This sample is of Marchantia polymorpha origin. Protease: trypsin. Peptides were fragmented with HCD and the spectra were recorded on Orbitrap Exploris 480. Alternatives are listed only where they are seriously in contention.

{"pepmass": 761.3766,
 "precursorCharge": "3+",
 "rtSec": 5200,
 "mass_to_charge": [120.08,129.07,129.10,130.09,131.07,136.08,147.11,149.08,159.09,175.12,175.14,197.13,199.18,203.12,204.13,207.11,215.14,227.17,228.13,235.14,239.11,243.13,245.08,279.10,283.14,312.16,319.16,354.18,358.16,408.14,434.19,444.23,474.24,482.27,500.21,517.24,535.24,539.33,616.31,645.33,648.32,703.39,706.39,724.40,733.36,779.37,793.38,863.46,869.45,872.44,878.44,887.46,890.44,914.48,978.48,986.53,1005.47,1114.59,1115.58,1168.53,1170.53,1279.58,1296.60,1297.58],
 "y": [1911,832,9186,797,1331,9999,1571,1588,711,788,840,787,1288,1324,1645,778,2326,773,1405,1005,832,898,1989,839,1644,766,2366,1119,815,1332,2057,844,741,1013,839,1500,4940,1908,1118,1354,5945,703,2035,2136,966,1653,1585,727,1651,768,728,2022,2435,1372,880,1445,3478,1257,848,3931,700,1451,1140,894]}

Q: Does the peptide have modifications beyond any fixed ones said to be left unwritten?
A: No, there is none to report.

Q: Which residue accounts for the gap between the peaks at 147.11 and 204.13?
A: It works out to 57.02, which fits glycine (G) (residue mass 57.02).

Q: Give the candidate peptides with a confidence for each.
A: ELKPGQAYVQYDEILTDDGK (99%)

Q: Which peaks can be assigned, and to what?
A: 147.11 is y1, 204.13 is y2, 319.16 is y3, 434.19 is y4, 535.24 is y5, 648.32 is y6, 890.44 is y8, 1005.47 is y9, 1168.53 is y10, 1296.60 is y11, 243.13 is b2, 724.40 is b7, 887.46 is b8, 444.23 is b8++, 986.53 is b9, 1114.59 is b10, 129.10 is y1-H2O, 130.09 is y1-NH3, 872.44 is y8-H2O, 1279.58 is y11-NH3, 706.39 is b7-H2O, 869.45 is b8-H2O, 215.14 is a2, 199.18 is int(IL-CO), 227.17 is int(IL), 228.13 is int(VQ), 245.08 is int(DE), 279.10 is int(YD), 283.14 is int(PGQ), 354.18 is int(PGQA), 358.16 is int(DEI), 408.14 is int(YDE), 517.24 is int(PGQAY), 616.31 is int(PGQAYV), 136.08 is imm Y

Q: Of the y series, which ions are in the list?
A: y1, y2, y3, y4, y5, y6, y8, y9, y10 and y11.

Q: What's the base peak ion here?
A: The m/z 136.08 peak is imm Y, meaning the immonium ion of tyrosine.